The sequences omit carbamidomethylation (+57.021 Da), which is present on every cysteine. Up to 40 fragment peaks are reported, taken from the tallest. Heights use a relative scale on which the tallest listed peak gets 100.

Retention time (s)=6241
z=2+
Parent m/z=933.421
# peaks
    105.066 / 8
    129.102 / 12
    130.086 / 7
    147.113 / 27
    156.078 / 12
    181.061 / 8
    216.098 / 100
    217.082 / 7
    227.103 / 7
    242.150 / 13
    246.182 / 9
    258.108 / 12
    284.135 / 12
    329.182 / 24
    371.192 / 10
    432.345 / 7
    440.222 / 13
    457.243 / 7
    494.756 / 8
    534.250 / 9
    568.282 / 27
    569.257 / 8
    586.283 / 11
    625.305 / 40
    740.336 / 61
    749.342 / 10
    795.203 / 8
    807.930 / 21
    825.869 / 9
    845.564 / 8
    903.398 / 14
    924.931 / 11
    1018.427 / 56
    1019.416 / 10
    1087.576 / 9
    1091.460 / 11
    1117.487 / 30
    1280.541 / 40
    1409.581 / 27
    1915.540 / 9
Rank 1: SQIQEYVDYN(+0.98)GGAGVQH (confident)
Calculated mass: 1864.8228 Da | Intensity explained: 73% | Bond coverage: 13 of 16 | From protein: 4-hydroxyphenylpyruvate dioxygenase (HPD, P32754) | Protein positions: 250-266 | Precursor neutral mass: 1864.827 Da
Peaks accounted for: 156.078 is y1 | 216.098 is b2 | 242.150 is int(QI) | 258.108 is int(QE) | 284.135 is y2 | 329.182 is b3 | 371.192 is int(IQE) | 440.222 is y4 | 457.243 is b4 | 568.282 is y6 | 569.257 is b5-NH3 | 586.283 is b5 | 625.305 is y7 | 740.336 is y8 | 749.342 is b6 | 825.869 is y15++ | 903.398 is y9 | 1018.427 is y10 | 1117.487 is y11 | 1280.541 is y12 | 1409.581 is y13

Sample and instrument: Sample source (organism): Homo sapiens. Experimental condition: method: Q Exactive, LC-MS/MS. Fragmented using HCD.